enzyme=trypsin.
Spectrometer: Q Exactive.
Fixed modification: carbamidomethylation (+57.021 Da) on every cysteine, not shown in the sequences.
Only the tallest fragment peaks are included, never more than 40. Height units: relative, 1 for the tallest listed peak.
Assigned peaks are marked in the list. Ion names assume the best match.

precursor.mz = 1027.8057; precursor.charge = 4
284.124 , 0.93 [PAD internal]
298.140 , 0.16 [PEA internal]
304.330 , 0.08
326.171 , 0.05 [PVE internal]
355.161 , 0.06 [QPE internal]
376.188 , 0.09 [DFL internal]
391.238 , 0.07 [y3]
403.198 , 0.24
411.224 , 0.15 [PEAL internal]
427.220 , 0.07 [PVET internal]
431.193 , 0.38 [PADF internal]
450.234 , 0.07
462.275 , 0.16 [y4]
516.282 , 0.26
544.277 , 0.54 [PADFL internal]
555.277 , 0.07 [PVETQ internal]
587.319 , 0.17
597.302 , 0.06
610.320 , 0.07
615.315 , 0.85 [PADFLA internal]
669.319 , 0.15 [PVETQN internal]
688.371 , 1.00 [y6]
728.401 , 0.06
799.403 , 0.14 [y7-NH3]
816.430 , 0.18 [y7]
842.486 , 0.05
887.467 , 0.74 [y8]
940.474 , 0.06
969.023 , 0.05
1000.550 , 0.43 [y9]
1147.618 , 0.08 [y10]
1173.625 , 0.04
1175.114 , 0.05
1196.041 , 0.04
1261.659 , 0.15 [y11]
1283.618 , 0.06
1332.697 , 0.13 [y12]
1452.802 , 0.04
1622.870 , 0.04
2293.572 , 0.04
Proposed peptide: IIPADFLAPVETQNPIADGVHHTILLANFLAQPEALMK
Confidence: low
Measured neutral mass: 4107.194 Da